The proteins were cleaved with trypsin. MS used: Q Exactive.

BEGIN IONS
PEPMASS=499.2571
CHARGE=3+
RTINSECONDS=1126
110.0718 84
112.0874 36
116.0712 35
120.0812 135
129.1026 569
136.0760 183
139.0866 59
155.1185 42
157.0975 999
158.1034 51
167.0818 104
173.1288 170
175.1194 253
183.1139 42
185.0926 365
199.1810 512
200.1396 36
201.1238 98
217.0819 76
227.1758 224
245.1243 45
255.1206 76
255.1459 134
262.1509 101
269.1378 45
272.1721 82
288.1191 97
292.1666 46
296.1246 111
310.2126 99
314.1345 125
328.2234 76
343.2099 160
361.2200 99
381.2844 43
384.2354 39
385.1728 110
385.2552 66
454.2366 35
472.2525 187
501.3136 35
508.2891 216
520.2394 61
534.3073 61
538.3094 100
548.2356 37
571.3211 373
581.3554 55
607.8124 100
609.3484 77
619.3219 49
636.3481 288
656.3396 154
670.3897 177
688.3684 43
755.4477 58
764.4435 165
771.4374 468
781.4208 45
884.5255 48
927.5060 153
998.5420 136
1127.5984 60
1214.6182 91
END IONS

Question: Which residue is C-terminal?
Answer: Arginine, symbol R.

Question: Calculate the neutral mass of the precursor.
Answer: 1494.749 Da. Working: subtract the proton mass 1.00728 from the m/z, then multiply by 3.

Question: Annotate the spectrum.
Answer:
| m/z | ion |
|---|---|
| 175.1194 | y1 +R |
| 262.1509 | y2 +S |
| 361.2200 | y3 +V |
| 508.2891 | y4 +F |
| 636.3481 | y5 +Q |
| 764.4435 | y6 +K |
| 927.5060 | y7 +Y |
| 998.5420 | y8 +A |
| 1214.6182 | y10 +SE |
| 607.8124 | y10²⁺ |
| 656.3396 | y11²⁺ +P |
| 185.0926 | b2 +SP |
| 245.1243 | y2-NH3 |
| 343.2099 | y3-H2O |
| 619.3219 | y5-NH3 |
| 167.0818 | b2-H2O |
| 157.0975 | a2 |
| 217.0819 | internal-SE |
| 288.1191 | internal-SEA |
| 292.1666 | internal-YK |
| 296.1246 | internal-PSE-H2O |
| 314.1345 | internal-PSE |
| 385.1728 | internal-PSEA |
| 548.2356 | internal-PSEAY |
| 112.0874 | R-NH3 immonium |
| 120.0812 | F immonium |
| 136.0760 | Y immonium |

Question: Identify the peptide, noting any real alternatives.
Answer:
* SPPSEAYKQFVSR | secure, 99%

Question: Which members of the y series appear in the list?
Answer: y1, y2, y3, y4, y5, y6, y7, y8, y10 and y11.

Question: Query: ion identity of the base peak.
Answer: Assignment for m/z 157.0975: a2, i.e. the first 2 residues (SP), charge 1+, minus CO.

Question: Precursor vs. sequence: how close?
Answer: Theory gives m/z 499.2562; the error is then +1.9 ppm.

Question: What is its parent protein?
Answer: Glycine-zipper-containing OmpA-like membrane domain-containing protein (NITMOv2_2440, A0A0K2GD29), residues 129 to 141.